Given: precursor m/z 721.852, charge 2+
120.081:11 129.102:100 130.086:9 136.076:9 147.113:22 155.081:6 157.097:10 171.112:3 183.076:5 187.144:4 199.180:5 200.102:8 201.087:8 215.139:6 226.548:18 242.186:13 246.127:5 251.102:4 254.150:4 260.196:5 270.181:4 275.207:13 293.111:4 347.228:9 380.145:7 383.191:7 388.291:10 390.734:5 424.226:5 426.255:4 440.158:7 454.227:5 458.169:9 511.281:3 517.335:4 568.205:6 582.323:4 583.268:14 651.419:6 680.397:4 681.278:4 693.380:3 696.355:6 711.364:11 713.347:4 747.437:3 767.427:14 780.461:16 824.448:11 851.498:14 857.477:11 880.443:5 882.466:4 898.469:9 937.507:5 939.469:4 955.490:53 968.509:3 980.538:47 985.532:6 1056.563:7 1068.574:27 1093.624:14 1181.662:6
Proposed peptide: C[+39.9949]DKAQSYFLSIK [likely, 70%]
Fragment assignments: 120.08: imm F; 129.10: y1-H2O; 130.09: y1-NH3; 136.08: imm Y; 147.11: y1; 242.19: y2-H2O; 260.20: y2; 347.23: y3; 440.16: b4-H2O; 458.17: b4; 857.48: y7; 968.51: y8-NH3; 985.53: y8; 1056.56: y9

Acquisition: Sample: Fervidobacterium pennivorans DSM 9078. Recorded for this sample: strain: DSM 9078; genome: CP003260. Digestion enzyme: trypsin. MS instrument: Orbitrap Exploris 480.